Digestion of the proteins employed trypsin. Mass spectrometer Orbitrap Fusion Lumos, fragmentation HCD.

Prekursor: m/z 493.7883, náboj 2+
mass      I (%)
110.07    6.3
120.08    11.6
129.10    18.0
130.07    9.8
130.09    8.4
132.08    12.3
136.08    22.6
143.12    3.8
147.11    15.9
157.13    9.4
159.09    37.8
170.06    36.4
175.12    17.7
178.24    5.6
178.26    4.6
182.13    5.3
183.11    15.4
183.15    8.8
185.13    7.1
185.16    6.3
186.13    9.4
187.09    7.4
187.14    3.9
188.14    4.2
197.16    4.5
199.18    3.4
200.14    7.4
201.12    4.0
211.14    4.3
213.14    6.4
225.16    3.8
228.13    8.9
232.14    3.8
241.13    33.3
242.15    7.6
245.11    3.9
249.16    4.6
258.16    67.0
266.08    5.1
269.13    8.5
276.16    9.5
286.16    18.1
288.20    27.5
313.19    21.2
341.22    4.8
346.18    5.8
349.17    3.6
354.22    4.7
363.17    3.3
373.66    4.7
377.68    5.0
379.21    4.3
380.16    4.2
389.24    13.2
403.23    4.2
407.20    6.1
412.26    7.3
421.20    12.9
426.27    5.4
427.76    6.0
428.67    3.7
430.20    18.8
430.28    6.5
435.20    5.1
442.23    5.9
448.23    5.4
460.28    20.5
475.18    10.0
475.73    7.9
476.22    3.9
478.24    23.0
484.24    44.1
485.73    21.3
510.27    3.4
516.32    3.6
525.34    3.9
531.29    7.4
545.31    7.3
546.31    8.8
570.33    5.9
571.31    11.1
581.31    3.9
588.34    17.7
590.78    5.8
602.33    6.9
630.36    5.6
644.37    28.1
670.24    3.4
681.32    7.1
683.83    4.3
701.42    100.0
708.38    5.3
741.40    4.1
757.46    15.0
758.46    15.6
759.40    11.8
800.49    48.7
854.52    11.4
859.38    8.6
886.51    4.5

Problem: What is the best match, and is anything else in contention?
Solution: WVIQALEK (very high, 99%)

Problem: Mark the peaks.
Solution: y1-H2O at 129.10 | y1-NH3 at 130.09 | y1 at 147.11 | immonium W at 159.09 | a2 at 258.16 | y2 at 276.16 | b2 at 286.16 | internal-IQA at 313.19 | internal-VIQ at 341.22 | y3 at 389.24 | internal-VIQA at 412.26 | internal-IQAL at 426.27 | internal-QALE at 442.23 | y4 at 460.28 | b4-NH3 at 510.27 | y5-H2O at 570.33 | y5-NH3 at 571.31 | b5-NH3 at 581.31 | y5 at 588.34 | y6 at 701.42 | y7 at 800.49